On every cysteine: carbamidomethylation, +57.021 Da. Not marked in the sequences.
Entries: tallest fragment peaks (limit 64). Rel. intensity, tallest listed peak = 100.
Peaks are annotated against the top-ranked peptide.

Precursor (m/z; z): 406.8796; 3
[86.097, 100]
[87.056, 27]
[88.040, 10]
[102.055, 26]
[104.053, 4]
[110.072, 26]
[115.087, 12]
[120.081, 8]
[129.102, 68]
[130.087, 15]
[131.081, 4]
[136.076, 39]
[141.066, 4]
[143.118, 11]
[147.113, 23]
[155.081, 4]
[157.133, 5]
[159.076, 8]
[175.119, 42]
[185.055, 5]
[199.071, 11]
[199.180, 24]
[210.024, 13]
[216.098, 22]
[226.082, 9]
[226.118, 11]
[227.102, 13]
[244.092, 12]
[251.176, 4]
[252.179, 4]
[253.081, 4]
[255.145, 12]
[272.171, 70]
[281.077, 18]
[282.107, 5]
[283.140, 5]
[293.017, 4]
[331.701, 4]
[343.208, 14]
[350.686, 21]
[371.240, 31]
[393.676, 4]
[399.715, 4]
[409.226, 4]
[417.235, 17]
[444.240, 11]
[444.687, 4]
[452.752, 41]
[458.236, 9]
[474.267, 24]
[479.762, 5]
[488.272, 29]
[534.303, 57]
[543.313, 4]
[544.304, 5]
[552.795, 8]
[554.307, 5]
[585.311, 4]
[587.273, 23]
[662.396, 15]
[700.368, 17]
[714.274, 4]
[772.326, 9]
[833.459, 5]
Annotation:
mz,ion
272.171,y2
534.303,y4
175.119,y1
452.752,y8²⁺
136.076,imm Y
371.240,y3
488.272,y9²⁺
87.056,a1
102.055,imm E
216.098,a2
417.235,y7²⁺
662.396,y5
255.145,y2-NH3
244.092,b2
444.240,y8-NH3²⁺
226.082,b2-H2O
552.795,y10²⁺
479.762,y9-NH3²⁺
833.459,y7
331.701,y5²⁺
Possible identities:
- NEAAGNKYVPR - almost certain, 99%
Modified residues: none
Share of listed intensity explained: 46%
Species: Homo sapiens
Observed mass: 1217.617 Da

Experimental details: Sample species: Homo sapiens. Conditions of this sample: material: lung tissue; clinical group: adjacent non-malignant lung tissue; method: nanoLC-MS/MS, Q Exactive Plus, data-dependent, label-free. Spectra were acquired by HCD fragmentation.